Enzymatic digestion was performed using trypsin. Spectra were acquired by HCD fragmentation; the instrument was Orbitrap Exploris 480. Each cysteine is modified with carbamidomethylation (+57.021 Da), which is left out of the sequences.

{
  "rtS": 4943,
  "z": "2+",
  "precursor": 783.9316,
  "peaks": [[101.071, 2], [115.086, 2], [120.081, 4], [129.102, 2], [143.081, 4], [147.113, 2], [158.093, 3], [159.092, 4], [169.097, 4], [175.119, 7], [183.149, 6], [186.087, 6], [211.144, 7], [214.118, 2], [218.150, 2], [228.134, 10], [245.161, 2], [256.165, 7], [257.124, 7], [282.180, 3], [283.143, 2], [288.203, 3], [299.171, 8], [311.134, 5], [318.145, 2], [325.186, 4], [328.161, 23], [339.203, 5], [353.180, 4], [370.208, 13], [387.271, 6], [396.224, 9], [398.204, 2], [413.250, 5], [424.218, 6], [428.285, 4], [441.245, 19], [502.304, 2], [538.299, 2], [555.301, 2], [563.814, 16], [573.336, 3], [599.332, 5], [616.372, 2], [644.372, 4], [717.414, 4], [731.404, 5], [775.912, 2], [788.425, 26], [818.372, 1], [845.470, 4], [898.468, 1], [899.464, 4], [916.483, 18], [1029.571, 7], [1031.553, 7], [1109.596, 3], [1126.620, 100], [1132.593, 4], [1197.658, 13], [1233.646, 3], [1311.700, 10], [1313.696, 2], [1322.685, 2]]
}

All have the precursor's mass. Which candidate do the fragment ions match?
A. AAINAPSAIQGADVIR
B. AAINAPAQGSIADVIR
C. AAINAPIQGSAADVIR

Result: C, AAINAPIQGSAADVIR.

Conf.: 0.99
Peak identities:
immonium Q	101.071
a2	115.086
b2	143.081
y1-NH3	158.093
internal AP	169.097
y1	175.119
internal PI-CO	183.149
internal NA	186.087
internal PI	211.144
internal IN	228.134
b3	256.165
internal API	282.180
y2	288.203
internal AIN	299.171
internal PIQ	339.203
b4-NH3	353.180
b4	370.208
y3	387.271
internal INAP	396.224
a5	413.250
b5-NH3	424.218
b5	441.245
b6	538.299
y11-NH3++	555.301
y11++	563.814
y5	573.336
y12++	599.332
y6	644.372
y7	731.404
y8	788.425
y9-H2O	898.468
y9-NH3	899.464
y9	916.483
y10	1029.571
y11-NH3	1109.596
y11	1126.620
y12	1197.658
y13	1311.700